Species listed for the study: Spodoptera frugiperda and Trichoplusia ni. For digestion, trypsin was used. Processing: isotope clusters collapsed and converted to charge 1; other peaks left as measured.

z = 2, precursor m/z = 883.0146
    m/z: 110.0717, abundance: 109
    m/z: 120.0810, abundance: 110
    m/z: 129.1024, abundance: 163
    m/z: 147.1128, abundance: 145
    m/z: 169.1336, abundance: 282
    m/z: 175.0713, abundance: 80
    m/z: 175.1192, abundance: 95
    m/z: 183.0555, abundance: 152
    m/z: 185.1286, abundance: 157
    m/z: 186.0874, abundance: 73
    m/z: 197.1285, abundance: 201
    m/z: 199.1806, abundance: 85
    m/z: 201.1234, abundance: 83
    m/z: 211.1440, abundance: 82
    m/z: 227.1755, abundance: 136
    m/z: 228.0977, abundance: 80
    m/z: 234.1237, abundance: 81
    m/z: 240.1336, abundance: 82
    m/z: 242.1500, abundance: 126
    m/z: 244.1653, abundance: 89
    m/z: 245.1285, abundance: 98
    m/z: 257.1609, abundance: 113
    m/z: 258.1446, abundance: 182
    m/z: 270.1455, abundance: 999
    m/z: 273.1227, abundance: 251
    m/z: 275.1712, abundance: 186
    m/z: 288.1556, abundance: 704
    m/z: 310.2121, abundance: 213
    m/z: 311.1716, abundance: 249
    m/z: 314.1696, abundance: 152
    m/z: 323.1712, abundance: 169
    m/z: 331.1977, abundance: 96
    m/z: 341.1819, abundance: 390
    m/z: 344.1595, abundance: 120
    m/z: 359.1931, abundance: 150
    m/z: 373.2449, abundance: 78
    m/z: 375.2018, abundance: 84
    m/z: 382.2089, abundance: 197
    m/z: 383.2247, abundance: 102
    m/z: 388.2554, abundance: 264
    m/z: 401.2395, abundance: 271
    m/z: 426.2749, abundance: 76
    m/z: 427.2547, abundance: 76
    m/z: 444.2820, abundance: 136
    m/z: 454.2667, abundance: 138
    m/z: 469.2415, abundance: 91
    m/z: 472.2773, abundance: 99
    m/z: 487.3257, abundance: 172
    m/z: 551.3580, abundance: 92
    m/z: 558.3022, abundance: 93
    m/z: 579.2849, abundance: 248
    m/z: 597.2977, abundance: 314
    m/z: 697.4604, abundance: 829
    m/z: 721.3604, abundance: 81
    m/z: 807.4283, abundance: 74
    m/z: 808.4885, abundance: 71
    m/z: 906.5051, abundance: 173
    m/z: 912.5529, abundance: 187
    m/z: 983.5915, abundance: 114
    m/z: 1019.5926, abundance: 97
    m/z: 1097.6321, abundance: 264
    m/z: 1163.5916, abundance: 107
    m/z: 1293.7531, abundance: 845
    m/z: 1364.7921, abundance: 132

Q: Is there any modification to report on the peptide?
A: No modification to report.

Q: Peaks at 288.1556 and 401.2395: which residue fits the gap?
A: The interval measures 113.0839 and matches leucine or isoleucine (L/I), residue mass 113.0841.

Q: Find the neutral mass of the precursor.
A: 1764.015 Da, found by subtracting 1.00728 from the m/z and multiplying the difference by 2.

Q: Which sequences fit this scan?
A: SSILAPVNASQPIVIQK
Confidence: 99%

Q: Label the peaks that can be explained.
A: 129.10 is y1-H2O; 147.11 is y1; 169.13 is internal PV-CO; 175.07 is b2; 185.13 is internal LA; 186.09 is internal NA; 197.13 is internal PV; 199.18 is internal IL-CO; 201.12 is internal SI; 211.14 is internal PI; 227.18 is internal IL; 242.15 is internal IQ; 257.16 is y2-H2O; 258.14 is y2-NH3; 270.15 is b3-H2O; 275.17 is y2; 288.16 is b3; 310.21 is internal PIV; 311.17 is internal PVN; 373.24 is a4; 382.21 is internal APVN; 383.22 is b4-H2O; 388.26 is y3; 401.24 is b4; 444.28 is a5; 454.27 is b5-H2O; 469.24 is internal PVNAS; 472.28 is b5; 487.33 is y4; 551.36 is internal PIVIQ; 597.30 is internal PVNASQ; 697.46 is y6; 808.49 is y7-NH3; 912.55 is y8; 983.59 is y9; 1097.63 is y10; 1293.75 is y12; 1364.79 is y13